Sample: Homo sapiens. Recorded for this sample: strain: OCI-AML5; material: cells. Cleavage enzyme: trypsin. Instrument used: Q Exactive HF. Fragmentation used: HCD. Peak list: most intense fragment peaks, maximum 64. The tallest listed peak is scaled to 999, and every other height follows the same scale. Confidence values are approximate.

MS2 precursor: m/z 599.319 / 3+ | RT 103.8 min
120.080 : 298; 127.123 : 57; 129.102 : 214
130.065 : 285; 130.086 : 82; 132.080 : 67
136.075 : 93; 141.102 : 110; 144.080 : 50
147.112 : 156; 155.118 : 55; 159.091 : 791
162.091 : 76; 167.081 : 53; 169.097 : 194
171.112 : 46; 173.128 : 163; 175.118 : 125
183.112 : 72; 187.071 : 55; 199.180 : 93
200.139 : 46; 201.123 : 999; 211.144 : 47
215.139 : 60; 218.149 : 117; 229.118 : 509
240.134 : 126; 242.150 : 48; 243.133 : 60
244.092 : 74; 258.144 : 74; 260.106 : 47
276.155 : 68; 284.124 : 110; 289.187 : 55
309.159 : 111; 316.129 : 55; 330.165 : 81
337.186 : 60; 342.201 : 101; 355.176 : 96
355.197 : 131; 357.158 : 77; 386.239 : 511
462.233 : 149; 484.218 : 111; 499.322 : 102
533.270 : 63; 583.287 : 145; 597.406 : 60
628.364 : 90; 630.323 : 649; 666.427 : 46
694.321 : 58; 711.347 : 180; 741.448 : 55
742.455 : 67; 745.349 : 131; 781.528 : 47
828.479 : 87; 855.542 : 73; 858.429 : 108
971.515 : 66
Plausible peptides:
1. [Delta:H(2)C(2)]-KAEPMQWASLELPAAK - 0.85
2. something unlisted - 0.15
Calculated mass: 1794.9338 Da; Backbone bonds with an ion: 12 of 15; Species: Homo sapiens; Precursor neutral mass: 1794.935 Da
Explained peaks: 127.123 a1 | 129.102 y1-H2O | 130.086 y1-NH3 | 147.112 y1 | 155.118 b1 | 159.091 Imm-W | 169.097 b3-H2O^2+ | 200.139 y2-H2O | 201.123 y2-NH3 | 211.144 LP internal | 215.139 LE-CO internal | 218.149 y2 | 240.134 PAA internal | 243.133 LE internal | 260.106 MQ internal | 289.187 y3 | 330.165 SLE internal | 337.186 b3-H2O | 355.197 b3 | 357.158 PMQ internal | 386.239 y4 | 499.322 y5 | 583.287 b5 | 628.364 y6 | 694.321 b6-NH3 | 711.347 b6 | 741.448 y7 | 828.479 y8